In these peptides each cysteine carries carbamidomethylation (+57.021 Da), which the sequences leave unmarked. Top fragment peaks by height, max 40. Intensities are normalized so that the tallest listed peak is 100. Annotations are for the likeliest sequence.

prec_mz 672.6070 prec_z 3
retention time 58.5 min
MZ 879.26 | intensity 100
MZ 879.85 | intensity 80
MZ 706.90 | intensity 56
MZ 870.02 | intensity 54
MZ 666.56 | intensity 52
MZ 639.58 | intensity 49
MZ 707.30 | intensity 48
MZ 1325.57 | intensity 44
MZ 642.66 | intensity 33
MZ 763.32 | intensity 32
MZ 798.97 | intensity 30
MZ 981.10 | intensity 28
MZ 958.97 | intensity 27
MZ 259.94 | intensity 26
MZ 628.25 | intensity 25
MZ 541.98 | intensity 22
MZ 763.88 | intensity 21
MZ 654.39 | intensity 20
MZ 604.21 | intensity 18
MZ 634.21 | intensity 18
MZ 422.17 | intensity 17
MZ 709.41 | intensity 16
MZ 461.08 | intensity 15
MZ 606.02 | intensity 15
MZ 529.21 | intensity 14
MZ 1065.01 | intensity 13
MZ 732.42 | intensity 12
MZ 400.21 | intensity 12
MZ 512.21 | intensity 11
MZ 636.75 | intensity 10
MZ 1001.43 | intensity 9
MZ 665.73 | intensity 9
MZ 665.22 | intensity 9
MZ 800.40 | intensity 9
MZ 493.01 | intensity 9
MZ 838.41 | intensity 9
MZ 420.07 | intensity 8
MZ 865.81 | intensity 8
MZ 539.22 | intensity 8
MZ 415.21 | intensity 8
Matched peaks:
ion	m/z
b2	259.94
b3	420.07
y9²⁺	541.98
b5	604.21
y17³⁺	639.58
y11²⁺	642.66
precursor-H2O³⁺	666.56
y13²⁺	706.90
b7	732.42
y6	763.32
y15²⁺	798.97
y16-H2O²⁺	870.02
y16²⁺	879.26
y17²⁺	958.97
Leading candidate: VCCAIGASDGDFDEDEKK - highly likely
Molecular formula: C81H126N22O34S2; Error: -12.7 ppm; Source protein: Tellurite resistance protein, TerB-like (dnm_044350, A0A975BNX9)

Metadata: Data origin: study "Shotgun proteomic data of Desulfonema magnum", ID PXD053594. Taxonomy: Desulfonema magnum str. Montpellier. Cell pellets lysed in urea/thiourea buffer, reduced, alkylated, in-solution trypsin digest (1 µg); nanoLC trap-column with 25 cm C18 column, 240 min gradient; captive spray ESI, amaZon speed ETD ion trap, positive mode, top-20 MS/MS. Conditions of this sample: material: cells; medium: p-cresol; extract: whole-cell lysate, in-solution tryptic digest (shotgun). Protein digestion was performed with trypsin. Instrument for these spectra: Bruker Daltonics amaZon series. Fragments were measured at unit resolution, so match them within 0.5 m/z.